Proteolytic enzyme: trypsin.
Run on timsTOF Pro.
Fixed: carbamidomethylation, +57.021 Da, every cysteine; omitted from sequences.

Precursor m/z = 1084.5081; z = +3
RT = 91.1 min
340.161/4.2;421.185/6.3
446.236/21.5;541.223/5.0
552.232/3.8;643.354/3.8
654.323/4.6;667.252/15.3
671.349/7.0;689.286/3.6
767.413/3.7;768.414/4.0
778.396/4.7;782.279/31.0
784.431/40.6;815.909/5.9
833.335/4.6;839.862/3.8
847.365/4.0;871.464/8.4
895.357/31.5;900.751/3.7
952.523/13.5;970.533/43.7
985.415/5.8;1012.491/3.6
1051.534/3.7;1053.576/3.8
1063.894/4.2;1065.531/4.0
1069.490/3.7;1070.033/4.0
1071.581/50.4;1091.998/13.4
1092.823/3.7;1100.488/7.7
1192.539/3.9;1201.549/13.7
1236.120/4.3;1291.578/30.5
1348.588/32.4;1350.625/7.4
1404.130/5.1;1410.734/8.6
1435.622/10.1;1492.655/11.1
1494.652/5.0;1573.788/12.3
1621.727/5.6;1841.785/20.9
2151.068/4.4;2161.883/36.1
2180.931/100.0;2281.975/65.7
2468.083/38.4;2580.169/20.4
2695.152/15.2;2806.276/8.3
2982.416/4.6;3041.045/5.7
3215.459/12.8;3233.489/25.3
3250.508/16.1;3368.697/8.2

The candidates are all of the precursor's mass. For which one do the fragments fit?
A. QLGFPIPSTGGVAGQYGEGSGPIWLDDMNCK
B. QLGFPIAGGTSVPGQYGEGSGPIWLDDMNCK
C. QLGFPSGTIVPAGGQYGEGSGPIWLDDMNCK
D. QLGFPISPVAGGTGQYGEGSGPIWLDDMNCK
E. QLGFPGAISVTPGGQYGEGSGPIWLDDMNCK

E
Ion matches (b and y): 18 for A, 20 for B, 18 for C, 18 for D and 25 for E.

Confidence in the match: confident, 98%
Peak identities:
421.185 → y_3
552.232 → y_4
667.252 → y_5
782.279 → y_6
895.357 → y_7
541.223 → y_8(2+)
1291.578 → y_10
1348.588 → y_11
1435.622 → y_12
1492.655 → y_13
839.862 → y_15(2+)
1841.785 → y_16
985.415 → y_17(2+)
2180.931 → y_20
2281.975 → y_21
2468.083 → y_23
2806.276 → y_27
446.236 → b_4
671.349 → b_7
784.431 → b_8
871.464 → b_9
970.533 → b_10
1071.581 → b_11
1410.734 → b_15
1573.788 → b_16
654.323 → b_7-NH3
767.413 → b_8-NH3
952.523 → b_10-H2O
1053.576 → b_11-H2O
643.354 → a_7
340.161 → internal-PGGQ